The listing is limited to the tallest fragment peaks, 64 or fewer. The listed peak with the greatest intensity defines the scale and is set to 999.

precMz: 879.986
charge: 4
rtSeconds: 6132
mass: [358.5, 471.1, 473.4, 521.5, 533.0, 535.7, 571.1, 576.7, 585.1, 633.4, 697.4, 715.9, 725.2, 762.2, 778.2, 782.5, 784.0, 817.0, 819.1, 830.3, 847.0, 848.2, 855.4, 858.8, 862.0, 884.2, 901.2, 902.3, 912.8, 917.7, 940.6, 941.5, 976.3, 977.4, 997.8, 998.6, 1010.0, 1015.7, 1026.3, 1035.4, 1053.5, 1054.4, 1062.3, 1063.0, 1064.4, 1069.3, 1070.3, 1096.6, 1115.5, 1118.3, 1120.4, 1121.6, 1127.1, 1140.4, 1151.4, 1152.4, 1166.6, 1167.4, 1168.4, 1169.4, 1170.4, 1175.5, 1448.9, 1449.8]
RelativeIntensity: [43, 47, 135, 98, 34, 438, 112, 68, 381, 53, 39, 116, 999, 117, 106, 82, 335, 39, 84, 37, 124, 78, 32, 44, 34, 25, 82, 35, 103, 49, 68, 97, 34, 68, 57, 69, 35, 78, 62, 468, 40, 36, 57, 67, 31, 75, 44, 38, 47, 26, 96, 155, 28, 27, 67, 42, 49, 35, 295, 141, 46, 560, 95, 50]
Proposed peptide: [TMT6plex]-QK[TMT6plex]PQEVPQENGMEDPSISFSK[TMT6plex]PK[TMT6plex] (0.99)
PTMs: a TMT 6/10/11-plex tag on the N-terminus, a TMT 6/10/11-plex tag on K2, a TMT 6/10/11-plex tag on K21 and a TMT 6/10/11-plex tag on K23
Molecular formula: C144[13C]16H258N34[15N]4O47S
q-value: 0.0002
Taxon: Homo sapiens
Neutral mass: 3515.915 Da
Order taken from the database: Q1-Q4, P7-E9, G11-M12, P15-S18, S20-K21, P22-K23
Ion assignments: [(725.2, "y9++"), (1175.5, "y17++"), (1035.4, "b14++"), (535.7, "b5++"), (585.1, "b6++"), (784.0, "y17+++"), (473.4, "y2"), (847.0, "y11++"), (762.2, "b9++"), (912.8, "y12++ or b12++"), (941.5, "y13++"), (1448.9, "y9"), (819.1, "b10++"), (782.5, "y10++"), (940.6, "b4"), (1449.8, "y9 isotope"), (917.7, "y4"), (533.0, "y5++")]

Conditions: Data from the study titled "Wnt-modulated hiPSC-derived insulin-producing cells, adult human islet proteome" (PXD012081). The sample is from Homo sapiens. Enzyme: trypsin. Fragment spectra were generated by CID and measured on Orbitrap Fusion. Fragment m/z values are accurate only to about 0.5.